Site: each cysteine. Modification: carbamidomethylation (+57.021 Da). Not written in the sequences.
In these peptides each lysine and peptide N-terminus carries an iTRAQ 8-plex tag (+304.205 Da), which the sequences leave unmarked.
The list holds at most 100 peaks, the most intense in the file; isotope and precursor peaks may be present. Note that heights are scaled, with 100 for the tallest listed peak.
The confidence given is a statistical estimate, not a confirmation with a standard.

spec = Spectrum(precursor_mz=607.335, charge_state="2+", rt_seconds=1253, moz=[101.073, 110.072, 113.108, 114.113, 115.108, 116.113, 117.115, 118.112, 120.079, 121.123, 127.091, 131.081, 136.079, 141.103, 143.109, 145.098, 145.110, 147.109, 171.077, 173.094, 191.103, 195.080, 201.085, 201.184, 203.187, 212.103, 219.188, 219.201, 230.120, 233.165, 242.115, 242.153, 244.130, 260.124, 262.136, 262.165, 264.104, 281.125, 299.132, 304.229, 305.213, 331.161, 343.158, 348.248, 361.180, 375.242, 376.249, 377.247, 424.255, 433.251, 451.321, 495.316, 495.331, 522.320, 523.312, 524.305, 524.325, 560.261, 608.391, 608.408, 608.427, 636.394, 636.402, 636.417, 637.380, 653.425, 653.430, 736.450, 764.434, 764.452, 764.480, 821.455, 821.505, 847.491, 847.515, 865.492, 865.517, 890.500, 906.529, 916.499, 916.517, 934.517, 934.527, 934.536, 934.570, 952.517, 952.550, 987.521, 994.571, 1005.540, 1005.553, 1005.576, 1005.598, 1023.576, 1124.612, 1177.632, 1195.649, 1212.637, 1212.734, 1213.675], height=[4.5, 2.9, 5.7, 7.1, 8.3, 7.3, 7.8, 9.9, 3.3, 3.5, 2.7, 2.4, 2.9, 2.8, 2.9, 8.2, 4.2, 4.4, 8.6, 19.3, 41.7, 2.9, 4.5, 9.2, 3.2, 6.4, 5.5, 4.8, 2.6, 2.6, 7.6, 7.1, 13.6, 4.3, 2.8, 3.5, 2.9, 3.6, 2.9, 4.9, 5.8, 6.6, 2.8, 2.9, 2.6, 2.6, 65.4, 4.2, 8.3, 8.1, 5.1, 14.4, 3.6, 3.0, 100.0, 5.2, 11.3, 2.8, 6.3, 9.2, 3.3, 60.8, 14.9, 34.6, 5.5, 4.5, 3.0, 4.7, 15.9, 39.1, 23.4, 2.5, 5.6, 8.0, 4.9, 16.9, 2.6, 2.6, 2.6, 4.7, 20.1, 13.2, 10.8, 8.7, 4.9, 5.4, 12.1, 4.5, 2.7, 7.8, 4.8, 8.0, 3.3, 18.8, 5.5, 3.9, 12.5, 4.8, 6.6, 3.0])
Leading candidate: AFLQTSATA
Posterior probability: 99%
Cleavages seen: 8 of 8 | Measured neutral mass: 1212.655 Da | Residues whose order the peaks leave open: none
Fragment ions:
- y2 +TA, 191.10
- y3 +A, 262.14
- b1 +A, 376.25
- b2 +F, 523.31
- b3 +L, 636.40
- b4 +Q, 764.45
- b5 +T, 865.52
- b6 +S, 952.55
- b7 +A, 1023.58
- b8 +T, 1124.61
- y2-18, 173.09
- y3-18, 244.13
- y4-18, 331.16
- y6-18, 560.26
- b5-18, 847.49
- b6-18, 934.53
- b7-18, 1005.58
- a1, 348.25
- a2, 495.32
- p, 1213.68
- int TSA-18, 242.12
- int TSA, 260.12
- tag ion, 305.21
- tag reporter, 113.11
- tag reporter, 114.11
- tag reporter, 115.11
- tag reporter, 116.11
- tag reporter, 117.12
- tag reporter, 118.11

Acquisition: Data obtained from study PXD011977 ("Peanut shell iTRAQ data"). Origin (species): Arachis hypogaea. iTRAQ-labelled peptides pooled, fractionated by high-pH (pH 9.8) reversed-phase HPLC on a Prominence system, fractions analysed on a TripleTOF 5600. Experimental condition: run type: fraction series; material: shell; extract: high-pH reversed-phase peptide fraction; itraq channels: mixed treatment conditions. Enzymatic digestion was performed using trypsin. For these measurements the instrument was TripleTOF 5600.